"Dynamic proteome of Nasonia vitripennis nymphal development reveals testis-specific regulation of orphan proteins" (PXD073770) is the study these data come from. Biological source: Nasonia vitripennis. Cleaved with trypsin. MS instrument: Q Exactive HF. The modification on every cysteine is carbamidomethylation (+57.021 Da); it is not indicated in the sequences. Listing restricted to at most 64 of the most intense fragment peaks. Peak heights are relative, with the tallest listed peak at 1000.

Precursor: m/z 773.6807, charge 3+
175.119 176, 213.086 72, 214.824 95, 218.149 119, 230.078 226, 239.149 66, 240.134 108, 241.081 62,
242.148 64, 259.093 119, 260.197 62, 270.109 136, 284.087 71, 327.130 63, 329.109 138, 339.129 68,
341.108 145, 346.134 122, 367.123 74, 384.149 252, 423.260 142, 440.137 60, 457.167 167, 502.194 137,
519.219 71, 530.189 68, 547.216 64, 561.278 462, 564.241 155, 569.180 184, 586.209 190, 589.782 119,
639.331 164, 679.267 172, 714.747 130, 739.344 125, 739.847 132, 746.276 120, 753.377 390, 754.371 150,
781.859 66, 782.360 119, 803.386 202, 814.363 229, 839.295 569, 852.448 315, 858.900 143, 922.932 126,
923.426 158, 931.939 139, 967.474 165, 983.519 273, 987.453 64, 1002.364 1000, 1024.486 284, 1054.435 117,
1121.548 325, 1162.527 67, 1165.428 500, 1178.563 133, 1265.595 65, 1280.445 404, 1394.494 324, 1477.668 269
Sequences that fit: {"[Acetyl]-GDNQEQKPDSGPGDVNSEYIK": "99%"}
Molecular formula: C96H147N27O40 | Precursor error: -4.1 ppm | Cleavages seen: 15 of 20 | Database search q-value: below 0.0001 | Source protein: Small ubiquitin-related modifier (100113962, A0A7M7G8N8) | Organism: Nasonia vitripennis
Explained peaks: 561.278: y10++, 753.377: y6, 1121.548: y10, 852.448: y7, 1024.486: y9, 1477.668: y14, 230.078: DN internal, 803.386: y15++, 586.209: b5, 569.180: b5-NH3, 457.167: b4, 967.474: y8, 639.331: y5, 923.426: y17-NH3++, 858.900: y16-NH3++, 423.260: y3, 931.939: y17++, 329.109: b3, 270.109: PGD internal, 1178.563: y11, 739.847: y14++ 13C, 922.932: y17-H2O++, 739.344: y14++, 589.782: y11++, 1054.435: b9, 213.086: PD internal, 519.219: b9-NH3++, 1265.595: y12, 987.453: y18-NH3++, 327.130: GPGD internal, 260.197: y2, 440.137: b4-NH3